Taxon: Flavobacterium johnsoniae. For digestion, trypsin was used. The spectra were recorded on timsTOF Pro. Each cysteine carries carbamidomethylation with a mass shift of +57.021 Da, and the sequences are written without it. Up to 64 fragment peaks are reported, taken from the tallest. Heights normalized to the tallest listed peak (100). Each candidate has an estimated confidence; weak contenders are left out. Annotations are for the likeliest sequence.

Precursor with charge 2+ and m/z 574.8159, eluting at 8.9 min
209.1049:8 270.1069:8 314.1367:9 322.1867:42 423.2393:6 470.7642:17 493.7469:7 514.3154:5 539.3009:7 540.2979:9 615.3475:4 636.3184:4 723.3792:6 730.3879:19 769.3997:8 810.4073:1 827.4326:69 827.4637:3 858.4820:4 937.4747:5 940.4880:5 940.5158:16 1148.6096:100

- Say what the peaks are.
  514.32 y4 | 615.35 y5 +T | 730.39 y6 +D | 827.43 y7 +P | 940.52 y8 +L | 470.76 y8^2 | 539.30 y9^2 +H | 209.10 b2 +AH | 322.19 b3 +L | 810.41 y7-NH3 | 1148.61 prec | 314.14 int. PDT

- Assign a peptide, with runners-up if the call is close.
  AHLPDTKNPR
Match probability: 0.99
Alternatives: n/a

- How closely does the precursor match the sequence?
  Calculated m/z 574.8122 implies an error of +6.5 ppm.

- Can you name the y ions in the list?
  y4, y5, y6, y7, y8 and y9.

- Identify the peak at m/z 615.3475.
  m/z 615.3475 represents y5, namely the last 5 residues (TKNPR), charge 1+.

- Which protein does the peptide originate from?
  DNA topoisomerase (ATP-hydrolyzing) (SAMN05444388_105218, A0A1M5P320), residues 399 to 408; number of other genes with the same peptide: 1.